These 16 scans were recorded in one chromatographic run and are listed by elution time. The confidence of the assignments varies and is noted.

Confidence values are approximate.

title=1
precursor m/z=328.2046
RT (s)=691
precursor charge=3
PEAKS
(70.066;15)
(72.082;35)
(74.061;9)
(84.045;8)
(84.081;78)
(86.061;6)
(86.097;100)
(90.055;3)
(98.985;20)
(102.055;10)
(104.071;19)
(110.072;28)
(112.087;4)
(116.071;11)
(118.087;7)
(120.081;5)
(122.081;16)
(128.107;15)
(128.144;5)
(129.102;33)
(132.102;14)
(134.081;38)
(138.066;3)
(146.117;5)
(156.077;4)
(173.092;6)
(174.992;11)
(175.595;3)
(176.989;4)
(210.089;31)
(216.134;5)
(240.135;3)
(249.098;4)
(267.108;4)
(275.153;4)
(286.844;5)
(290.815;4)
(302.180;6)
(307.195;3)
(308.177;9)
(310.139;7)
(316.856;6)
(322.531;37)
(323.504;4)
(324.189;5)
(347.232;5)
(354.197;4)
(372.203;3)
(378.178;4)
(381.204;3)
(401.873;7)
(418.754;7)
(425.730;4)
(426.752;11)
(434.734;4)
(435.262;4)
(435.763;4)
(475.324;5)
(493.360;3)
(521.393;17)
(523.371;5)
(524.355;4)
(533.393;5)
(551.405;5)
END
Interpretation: KEHLKSKL - 0.75
Annotated peaks: 132.102 y1, 347.232 y3, 475.324 y4, 418.754 y7-H2O^2, 240.135 b2-H2O, 378.178 b3-NH3, 322.531 prec-NH3^3, 84.045 immonium E-H2O, 84.081 immonium K-NH3, 86.097 immonium L/I, 102.055 immonium E, 110.072 immonium H

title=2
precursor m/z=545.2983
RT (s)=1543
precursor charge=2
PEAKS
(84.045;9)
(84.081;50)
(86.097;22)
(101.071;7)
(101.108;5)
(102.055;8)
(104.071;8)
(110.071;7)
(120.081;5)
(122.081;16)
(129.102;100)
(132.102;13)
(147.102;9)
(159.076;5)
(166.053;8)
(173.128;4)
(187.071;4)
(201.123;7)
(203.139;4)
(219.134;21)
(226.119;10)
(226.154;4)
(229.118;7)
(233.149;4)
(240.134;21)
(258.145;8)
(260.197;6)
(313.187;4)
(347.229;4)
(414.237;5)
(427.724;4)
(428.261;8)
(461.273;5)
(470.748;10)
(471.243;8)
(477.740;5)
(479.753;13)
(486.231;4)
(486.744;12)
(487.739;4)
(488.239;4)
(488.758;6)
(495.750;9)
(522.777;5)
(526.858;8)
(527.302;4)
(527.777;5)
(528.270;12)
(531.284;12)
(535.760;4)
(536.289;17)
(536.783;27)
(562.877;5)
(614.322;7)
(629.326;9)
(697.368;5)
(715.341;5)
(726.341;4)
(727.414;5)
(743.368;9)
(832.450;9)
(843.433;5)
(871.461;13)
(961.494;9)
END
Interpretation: KEGSNINKSL - 0.99
Formula: C45H80N14O17
Precursor error: -0.5 ppm
Annotated peaks: 132.102 y1, 219.134 y2, 347.229 y3, 461.273 y4, 832.450 y8, 961.494 y9, 258.145 b2, 629.326 b6, 743.368 b7, 871.461 b8, 479.753 b9^2, 201.123 y2-H2O, 240.134 b2-H2O, 726.341 b7-NH3, 427.724 b8-NH3^2, 470.748 b9-H2O^2, 101.108 a1, 536.289 prec-H2O^2, 536.783 prec-NH3^2, 84.045 immonium E-H2O, 84.081 immonium K-NH3, 86.097 immonium L/I, 102.055 immonium E

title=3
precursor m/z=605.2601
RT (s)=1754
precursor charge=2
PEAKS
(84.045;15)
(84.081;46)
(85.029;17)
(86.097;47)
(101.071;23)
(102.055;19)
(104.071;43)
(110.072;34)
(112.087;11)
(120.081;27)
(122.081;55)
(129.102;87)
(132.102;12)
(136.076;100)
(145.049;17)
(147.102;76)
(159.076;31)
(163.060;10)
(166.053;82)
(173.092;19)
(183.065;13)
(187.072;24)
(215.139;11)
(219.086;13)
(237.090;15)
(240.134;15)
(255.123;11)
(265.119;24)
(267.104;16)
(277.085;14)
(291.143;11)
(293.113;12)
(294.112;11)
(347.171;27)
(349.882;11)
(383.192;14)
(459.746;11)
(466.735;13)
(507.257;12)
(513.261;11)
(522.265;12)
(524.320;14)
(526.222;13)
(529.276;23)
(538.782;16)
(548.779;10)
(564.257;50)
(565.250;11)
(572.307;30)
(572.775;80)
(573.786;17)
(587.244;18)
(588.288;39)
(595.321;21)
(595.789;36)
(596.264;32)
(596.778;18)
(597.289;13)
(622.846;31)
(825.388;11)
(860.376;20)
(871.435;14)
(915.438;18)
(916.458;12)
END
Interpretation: GEYSQKYSTM[Oxidation] - 0.90
Formula: C51H76N12O20S
Precursor error: +3.1 ppm
Annotated peaks: 166.053 y1, 267.104 y2, 860.376 y7, 187.072 b2, 159.076 a2, 596.264 prec-H2O^2, 84.045 immonium E-H2O, 84.081 immonium K-NH3, 101.071 immonium Q, 102.055 immonium E, 136.076 immonium Y

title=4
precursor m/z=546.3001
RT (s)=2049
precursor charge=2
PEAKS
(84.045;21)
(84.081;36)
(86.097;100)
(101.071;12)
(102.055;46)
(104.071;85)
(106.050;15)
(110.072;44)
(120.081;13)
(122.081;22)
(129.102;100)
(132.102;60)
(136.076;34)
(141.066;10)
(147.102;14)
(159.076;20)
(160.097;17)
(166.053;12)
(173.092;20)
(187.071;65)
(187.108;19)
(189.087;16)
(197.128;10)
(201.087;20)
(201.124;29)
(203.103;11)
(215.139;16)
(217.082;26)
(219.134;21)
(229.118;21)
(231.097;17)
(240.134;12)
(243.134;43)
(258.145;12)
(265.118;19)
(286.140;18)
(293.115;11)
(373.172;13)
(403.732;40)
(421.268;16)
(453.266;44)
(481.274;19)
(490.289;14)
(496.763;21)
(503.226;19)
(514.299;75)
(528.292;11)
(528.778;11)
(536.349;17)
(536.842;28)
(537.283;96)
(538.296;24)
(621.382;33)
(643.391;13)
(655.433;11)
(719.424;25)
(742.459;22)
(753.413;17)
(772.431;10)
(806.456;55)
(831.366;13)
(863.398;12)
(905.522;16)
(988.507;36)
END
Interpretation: GEVSGLM[Oxidation]RKV - 0.90
Formula: C45H82N14O15S
Precursor error: +4.7 ppm
Annotated peaks: 719.424 y6, 806.456 y7, 403.732 y7^2, 905.522 y8, 453.266 y8^2, 187.071 b2, 286.140 b3, 373.172 b4, 742.459 y7-CH4SO, 421.268 y8-CH4SO^2, 159.076 a2, 258.145 a3, 514.299 prec-CH4SO^2, 84.045 immonium E-H2O, 84.081 immonium K-NH3, 86.097 immonium L/I, 102.055 immonium E

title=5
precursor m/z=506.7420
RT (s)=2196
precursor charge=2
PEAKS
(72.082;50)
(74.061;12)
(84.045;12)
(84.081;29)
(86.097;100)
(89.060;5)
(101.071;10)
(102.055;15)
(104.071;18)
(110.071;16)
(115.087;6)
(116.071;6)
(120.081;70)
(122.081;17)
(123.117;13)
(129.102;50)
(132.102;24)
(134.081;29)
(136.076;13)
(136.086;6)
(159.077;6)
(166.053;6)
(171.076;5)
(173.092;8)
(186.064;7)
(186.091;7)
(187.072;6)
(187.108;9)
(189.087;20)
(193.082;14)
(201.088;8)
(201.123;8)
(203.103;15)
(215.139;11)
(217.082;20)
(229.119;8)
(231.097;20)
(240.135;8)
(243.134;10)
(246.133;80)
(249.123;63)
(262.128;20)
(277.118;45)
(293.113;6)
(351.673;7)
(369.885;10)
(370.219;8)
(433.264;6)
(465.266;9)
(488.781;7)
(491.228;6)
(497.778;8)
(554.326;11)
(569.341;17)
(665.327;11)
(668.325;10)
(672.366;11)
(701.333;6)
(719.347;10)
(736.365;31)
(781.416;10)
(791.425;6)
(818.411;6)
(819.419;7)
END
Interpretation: FEAGSM[Oxidation]KNL - 0.90
Formula: C43H69N11O15S
Precursor error: -0.1 ppm
Annotated peaks: 132.102 y1, 665.327 y6, 736.365 y7, 277.118 b2, 229.119 y2-NH3, 672.366 y7-CH4SO, 719.347 y7-NH3, 249.123 a2, 84.045 immonium E-H2O, 84.081 immonium K-NH3, 86.097 immonium L/I, 102.055 immonium E, 120.081 immonium F

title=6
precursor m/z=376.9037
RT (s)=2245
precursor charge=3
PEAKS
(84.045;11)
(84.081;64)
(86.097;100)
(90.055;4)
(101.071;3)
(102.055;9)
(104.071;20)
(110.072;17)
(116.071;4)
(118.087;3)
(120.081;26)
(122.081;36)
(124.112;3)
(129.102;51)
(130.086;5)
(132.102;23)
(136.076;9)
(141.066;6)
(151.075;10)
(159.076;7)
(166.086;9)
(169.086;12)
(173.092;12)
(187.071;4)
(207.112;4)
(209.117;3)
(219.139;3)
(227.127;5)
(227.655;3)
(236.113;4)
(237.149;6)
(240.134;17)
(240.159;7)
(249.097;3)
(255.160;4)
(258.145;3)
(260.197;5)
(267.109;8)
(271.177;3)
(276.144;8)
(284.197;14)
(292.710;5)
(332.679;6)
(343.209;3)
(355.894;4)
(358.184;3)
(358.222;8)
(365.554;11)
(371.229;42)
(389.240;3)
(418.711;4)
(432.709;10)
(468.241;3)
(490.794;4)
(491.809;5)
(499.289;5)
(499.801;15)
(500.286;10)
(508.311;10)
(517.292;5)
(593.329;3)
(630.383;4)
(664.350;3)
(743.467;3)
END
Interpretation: no confident match

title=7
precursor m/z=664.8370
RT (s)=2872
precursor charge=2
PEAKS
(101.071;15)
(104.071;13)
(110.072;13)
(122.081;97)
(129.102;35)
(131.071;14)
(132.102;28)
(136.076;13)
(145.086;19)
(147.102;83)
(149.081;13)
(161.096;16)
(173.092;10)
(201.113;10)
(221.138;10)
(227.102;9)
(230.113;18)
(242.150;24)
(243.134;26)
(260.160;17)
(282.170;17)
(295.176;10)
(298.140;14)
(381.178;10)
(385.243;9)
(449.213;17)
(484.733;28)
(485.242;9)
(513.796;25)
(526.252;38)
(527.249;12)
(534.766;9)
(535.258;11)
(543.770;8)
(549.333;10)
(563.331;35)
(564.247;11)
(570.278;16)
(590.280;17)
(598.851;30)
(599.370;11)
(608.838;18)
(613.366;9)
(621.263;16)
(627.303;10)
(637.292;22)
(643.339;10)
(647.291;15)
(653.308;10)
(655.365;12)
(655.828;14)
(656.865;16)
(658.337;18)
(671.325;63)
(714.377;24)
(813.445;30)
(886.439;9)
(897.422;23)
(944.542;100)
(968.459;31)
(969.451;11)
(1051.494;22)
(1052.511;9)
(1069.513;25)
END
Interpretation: REHFTPEATQL - 0.99
Formula: C58H89N17O19
Precursor error: +5.6 ppm
Annotated peaks: 132.102 y1, 260.160 y2, 658.337 y6, 570.278 b4, 671.325 b5, 897.422 b7, 449.213 b7^2, 968.459 b8, 484.733 b8^2, 1069.513 b9, 535.258 b9^2, 242.150 y2-H2O, 243.134 y2-NH3, 1051.494 b9-H2O, 526.252 b9-H2O^2, 590.280 b10-H2O^2, 655.828 prec-H2O^2, 298.140 internal PEA, 527.249 internal PEATQ, 101.071 immonium Q, 110.072 immonium H

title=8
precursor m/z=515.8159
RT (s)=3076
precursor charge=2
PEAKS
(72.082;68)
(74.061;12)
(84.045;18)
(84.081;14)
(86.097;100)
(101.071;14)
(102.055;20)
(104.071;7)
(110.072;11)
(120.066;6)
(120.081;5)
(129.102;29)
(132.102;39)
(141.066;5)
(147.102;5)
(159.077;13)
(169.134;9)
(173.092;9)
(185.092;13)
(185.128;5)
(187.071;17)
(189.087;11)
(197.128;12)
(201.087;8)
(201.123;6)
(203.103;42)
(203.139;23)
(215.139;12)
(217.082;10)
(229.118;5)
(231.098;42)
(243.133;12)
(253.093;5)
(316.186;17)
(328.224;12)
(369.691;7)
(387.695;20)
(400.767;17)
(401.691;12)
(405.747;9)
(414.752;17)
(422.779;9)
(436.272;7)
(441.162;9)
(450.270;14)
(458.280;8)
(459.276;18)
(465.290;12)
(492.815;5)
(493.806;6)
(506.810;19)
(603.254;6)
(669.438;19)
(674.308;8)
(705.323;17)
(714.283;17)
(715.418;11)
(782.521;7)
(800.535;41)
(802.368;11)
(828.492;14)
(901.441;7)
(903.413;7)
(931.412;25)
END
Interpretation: TESLRKIAL - 0.99
Formula: C45H83N13O14
Precursor error: -1.0 ppm
Annotated peaks: 132.102 y1, 203.139 y2, 800.535 y7, 400.767 y7^2, 465.290 y8^2, 231.098 b2, 715.418 b6, 828.492 b7, 414.752 b7^2, 450.270 b8^2, 185.128 y2-H2O, 782.521 y7-H2O, 405.747 b7-H2O^2, 74.061 a1, 203.103 a2, 506.810 prec-H2O^2, 189.087 internal ES-CO, 201.123 internal SL, 217.082 internal ES, 84.045 immonium E-H2O, 84.081 immonium K-NH3, 86.097 immonium L/I, 102.055 immonium E

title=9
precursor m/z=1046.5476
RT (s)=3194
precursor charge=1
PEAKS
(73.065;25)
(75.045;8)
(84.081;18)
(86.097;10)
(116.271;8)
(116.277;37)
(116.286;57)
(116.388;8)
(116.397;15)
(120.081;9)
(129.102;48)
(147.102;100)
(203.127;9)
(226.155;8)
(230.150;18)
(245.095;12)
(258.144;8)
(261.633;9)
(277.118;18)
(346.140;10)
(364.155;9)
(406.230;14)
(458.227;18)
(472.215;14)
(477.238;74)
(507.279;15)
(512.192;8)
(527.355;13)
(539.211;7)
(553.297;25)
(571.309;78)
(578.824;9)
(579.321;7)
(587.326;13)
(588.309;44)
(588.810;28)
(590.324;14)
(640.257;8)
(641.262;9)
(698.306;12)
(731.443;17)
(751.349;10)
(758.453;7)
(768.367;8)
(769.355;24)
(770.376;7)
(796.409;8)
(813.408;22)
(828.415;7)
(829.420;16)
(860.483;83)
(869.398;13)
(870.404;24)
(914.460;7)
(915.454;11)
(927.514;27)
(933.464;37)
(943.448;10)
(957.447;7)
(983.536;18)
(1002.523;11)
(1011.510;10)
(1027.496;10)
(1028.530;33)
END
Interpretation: GEERATAISL - 0.90
Formula: C43H75N13O17
Precursor error: -0.1 ppm
Annotated peaks: 731.443 y7, 860.483 y8, 472.215 b4, 828.415 b8, 915.454 b9, 698.306 b7-NH3, 1028.530 prec-H2O, 86.097 immonium L/I
Likely interfering peptide: AEEKLPM[Oxidation]TL [z=1] - 458.227 b4, 477.238 y4, 571.309 b5, 590.324 y5

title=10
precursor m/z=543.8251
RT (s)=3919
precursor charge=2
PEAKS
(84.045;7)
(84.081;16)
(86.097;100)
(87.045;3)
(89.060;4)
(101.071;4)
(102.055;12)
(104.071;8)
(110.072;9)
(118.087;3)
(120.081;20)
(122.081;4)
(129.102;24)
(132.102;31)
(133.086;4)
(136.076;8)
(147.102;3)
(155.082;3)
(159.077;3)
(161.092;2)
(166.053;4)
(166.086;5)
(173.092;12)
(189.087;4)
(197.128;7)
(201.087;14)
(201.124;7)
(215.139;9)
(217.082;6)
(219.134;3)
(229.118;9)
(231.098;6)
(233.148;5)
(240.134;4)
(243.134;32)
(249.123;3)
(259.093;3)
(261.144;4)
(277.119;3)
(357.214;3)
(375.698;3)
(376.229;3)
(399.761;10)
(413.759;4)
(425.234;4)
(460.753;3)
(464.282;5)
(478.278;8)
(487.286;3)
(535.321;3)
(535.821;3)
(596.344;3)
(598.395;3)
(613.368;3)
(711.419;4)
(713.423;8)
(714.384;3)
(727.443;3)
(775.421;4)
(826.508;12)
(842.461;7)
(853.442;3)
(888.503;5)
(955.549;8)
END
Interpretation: KEKVIDIEI - 0.95
Formula: C49H87N11O16
Precursor error: +2.2 ppm
Annotated peaks: 132.102 y1, 261.144 y2, 598.395 b5, 713.423 b6, 357.214 b6^2, 826.508 b7, 413.759 b7^2, 955.549 b8, 478.278 b8^2, 243.134 y2-H2O, 240.134 b2-H2O, 201.124 internal ID-CO, 229.118 internal ID, 84.045 immonium E-H2O, 84.081 immonium K-NH3, 86.097 immonium L/I, 102.055 immonium E

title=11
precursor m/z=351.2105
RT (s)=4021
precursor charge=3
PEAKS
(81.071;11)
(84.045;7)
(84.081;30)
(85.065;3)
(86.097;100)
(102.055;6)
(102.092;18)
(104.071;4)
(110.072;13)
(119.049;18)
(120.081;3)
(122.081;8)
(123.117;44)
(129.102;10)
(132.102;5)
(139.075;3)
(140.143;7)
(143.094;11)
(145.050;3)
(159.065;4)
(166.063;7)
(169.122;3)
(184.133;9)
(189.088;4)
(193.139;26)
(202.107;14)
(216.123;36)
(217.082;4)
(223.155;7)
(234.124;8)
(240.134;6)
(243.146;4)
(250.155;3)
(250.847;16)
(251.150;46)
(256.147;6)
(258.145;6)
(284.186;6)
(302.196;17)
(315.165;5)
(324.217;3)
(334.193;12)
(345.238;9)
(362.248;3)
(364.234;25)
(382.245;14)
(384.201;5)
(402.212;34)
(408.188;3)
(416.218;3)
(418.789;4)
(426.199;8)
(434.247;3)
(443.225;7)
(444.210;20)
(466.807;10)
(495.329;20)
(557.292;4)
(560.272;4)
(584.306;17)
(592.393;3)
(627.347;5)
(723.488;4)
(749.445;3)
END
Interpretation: KEGEIIHLI - 0.98
Formula: C48H82N12O14
Precursor error: +2.2 ppm
Annotated peaks: 132.102 y1, 382.245 y3, 495.329 y4, 258.145 b2, 315.165 b3, 444.210 b4, 557.292 b5, 364.234 y3-H2O, 240.134 b2-H2O, 426.199 b4-H2O, 84.045 immonium E-H2O, 84.081 immonium K-NH3, 86.097 immonium L/I, 102.055 immonium E, 110.072 immonium H

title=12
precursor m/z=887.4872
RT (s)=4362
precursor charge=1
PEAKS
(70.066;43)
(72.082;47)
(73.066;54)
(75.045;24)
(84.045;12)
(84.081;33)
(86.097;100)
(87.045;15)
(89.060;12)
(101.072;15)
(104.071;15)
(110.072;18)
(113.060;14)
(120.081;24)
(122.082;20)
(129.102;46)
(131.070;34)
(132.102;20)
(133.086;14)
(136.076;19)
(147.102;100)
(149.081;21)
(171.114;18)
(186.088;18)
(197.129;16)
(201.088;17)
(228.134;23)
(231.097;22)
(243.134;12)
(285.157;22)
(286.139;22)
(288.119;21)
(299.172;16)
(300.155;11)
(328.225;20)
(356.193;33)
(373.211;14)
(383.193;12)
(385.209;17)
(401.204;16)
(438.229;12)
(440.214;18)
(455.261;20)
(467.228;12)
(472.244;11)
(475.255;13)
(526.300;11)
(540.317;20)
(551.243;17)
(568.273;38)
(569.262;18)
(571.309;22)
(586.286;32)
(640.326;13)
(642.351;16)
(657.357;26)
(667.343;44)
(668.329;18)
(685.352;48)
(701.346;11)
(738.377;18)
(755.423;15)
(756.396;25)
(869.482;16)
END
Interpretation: TEGLGQVAL - 0.99
Formula: C38H66N10O14
Precursor error: +4.4 ppm
Annotated peaks: 132.102 y1, 231.097 b2, 288.119 b3, 401.204 b4, 586.286 b6, 685.352 b7, 756.396 b8, 383.193 b4-H2O, 440.214 b5-H2O, 568.273 b6-H2O, 569.262 b6-NH3, 667.343 b7-H2O, 668.329 b7-NH3, 738.377 b8-H2O, 373.211 a4, 657.357 a7, 869.482 prec-H2O, 228.134 internal GLG, 285.157 internal GQV, 299.172 internal LGQ, 300.155 internal EGL, 356.193 internal GLGQ, 72.082 immonium V, 84.045 immonium E-H2O, 86.097 immonium L/I, 101.072 immonium Q

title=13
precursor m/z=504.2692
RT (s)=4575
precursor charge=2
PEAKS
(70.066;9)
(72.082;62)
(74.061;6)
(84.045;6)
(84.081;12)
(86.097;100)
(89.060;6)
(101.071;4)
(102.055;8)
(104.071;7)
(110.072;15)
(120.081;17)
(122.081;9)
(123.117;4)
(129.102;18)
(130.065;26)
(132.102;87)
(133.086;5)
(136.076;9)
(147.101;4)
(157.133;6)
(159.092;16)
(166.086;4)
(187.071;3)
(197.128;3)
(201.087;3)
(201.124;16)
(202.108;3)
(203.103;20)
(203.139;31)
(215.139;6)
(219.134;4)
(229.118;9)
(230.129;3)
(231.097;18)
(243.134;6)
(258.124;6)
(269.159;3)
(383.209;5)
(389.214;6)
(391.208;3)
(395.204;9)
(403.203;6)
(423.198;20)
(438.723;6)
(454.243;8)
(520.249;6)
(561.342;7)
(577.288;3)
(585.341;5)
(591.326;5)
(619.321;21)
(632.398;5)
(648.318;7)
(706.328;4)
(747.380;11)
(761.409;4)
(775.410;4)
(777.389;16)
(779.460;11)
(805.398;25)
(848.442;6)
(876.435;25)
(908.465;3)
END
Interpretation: VEGHPVWAL - 0.99
Formula: C48H70N12O12
Precursor error: +0.2 ppm
Annotated peaks: 132.102 y1, 203.139 y2, 389.214 y3, 585.341 y5, 908.465 y8, 229.118 b2, 423.198 b4, 520.249 b5, 619.321 b6, 805.398 b7, 403.203 b7^2, 876.435 b8, 438.723 b8^2, 201.124 a2, 395.204 a4, 591.326 a6, 848.442 a8, 187.071 internal EG, 197.128 internal PV, 230.129 internal WA-CO, 258.124 internal WA, 383.209 internal PVW, 391.208 internal GHPV, 454.243 internal PVWA, 70.066 immonium P, 72.082 immonium V, 84.045 immonium E-H2O, 86.097 immonium L/I, 102.055 immonium E, 110.072 immonium H, 159.092 immonium W

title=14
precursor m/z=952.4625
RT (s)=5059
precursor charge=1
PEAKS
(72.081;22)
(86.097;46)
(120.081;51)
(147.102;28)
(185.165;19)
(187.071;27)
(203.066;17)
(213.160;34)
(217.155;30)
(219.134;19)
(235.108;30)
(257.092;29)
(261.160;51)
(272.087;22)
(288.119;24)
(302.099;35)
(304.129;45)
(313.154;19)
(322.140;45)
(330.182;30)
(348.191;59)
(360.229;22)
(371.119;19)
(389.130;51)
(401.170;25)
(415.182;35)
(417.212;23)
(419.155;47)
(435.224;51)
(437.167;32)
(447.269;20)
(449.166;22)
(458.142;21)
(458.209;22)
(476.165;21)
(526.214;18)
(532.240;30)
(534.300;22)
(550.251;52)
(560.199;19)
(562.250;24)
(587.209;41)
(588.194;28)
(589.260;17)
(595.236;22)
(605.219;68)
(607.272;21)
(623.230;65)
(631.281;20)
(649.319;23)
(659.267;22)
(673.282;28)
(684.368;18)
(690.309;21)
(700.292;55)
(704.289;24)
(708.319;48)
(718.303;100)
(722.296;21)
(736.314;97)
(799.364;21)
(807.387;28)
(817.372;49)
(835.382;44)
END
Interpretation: GEDSSFLVV - 0.99
Formula: C42H65N9O16
Precursor error: +0.3 ppm
Annotated peaks: 217.155 y2, 187.071 b2, 302.099 b3, 389.130 b4, 476.165 b5, 623.230 b6, 736.314 b7, 835.382 b8, 371.119 b4-H2O, 605.219 b6-H2O, 718.303 b7-H2O, 817.372 b8-H2O, 595.236 a6, 708.319 a7, 807.387 a8, 304.129 internal SSF-H2O, 322.140 internal SSF, 330.182 internal SFL-H2O, 348.191 internal SFL, 360.229 internal FLV, 435.224 internal SSFL, 437.167 internal DSSF, 72.081 immonium V, 86.097 immonium L/I, 120.081 immonium F

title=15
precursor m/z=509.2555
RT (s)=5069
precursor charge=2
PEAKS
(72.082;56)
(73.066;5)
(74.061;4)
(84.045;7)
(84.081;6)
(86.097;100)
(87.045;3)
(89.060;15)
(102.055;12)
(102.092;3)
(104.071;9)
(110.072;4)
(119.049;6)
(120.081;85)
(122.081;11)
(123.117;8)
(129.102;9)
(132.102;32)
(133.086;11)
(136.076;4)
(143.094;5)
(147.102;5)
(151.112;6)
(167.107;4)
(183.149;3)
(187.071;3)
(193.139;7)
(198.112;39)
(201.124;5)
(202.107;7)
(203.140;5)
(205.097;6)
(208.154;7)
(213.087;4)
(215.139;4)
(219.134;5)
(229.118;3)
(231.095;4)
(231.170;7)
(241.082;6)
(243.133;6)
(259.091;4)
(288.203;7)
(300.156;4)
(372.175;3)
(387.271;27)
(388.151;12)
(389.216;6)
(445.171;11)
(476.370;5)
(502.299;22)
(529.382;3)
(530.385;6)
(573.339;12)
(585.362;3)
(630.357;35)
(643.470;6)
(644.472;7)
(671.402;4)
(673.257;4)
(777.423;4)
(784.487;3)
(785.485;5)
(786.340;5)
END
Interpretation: [Gln->pyro-Glu]-QEFGADVRL - 0.99
Formula: C45H68N12O15
Precursor error: +3.7 ppm
Annotated peaks: 132.102 y1, 288.203 y2, 387.271 y3, 502.299 y4, 573.339 y5, 630.357 y6, 777.423 y7, 389.216 y7^2, 241.082 b2, 388.151 b3, 445.171 b4, 84.045 a1, 213.087 a2, 187.071 internal AD, 205.097 internal FG, 72.082 immonium V, 86.097 immonium L/I, 102.055 immonium E, 120.081 immonium F

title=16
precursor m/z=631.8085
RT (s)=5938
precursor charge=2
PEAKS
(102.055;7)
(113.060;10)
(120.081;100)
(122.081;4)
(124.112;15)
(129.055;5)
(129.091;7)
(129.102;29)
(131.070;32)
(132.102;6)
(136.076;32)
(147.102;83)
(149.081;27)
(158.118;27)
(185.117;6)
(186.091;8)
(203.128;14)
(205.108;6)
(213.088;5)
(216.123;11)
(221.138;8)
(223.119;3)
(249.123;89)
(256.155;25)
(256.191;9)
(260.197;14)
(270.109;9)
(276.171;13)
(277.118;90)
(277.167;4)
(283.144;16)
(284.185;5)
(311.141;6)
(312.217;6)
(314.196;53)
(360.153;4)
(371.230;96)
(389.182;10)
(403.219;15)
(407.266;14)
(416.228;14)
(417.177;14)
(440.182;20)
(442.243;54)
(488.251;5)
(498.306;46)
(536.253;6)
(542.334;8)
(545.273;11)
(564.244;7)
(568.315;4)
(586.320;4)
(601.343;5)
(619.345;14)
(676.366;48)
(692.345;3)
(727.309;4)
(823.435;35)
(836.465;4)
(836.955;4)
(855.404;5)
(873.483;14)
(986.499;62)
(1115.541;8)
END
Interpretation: FEYFGPDFKL - 0.99
Formula: C64H83N11O16
Precursor error: +0.4 ppm
Annotated peaks: 132.102 y1, 260.197 y2, 407.266 y3, 619.345 y5, 676.366 y6, 823.435 y7, 986.499 y8, 1115.541 y9, 277.118 b2, 440.182 b3, 403.219 y7-H2O^2, 249.123 a2, 213.088 internal PD, 270.109 internal GPD, 276.171 internal FK, 283.144 internal YF-CO, 311.141 internal YF, 360.153 internal PDF, 417.177 internal FGPD, 488.251 internal PDFK, 102.055 immonium E, 120.081 immonium F, 136.076 immonium Y

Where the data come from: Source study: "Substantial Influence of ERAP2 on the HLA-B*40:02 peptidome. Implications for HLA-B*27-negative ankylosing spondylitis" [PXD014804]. The sample was sourced from Homo sapiens. Conditions of this sample: strain: HMy2.C1R transfected with HLA-B*40:02; material: B lymphoblastoid cells; extract: HLA class I-bound peptides (W6/32 immunoaffinity, acid elution). Protease: none. Mass spectrometer Q Exactive, fragmentation HCD.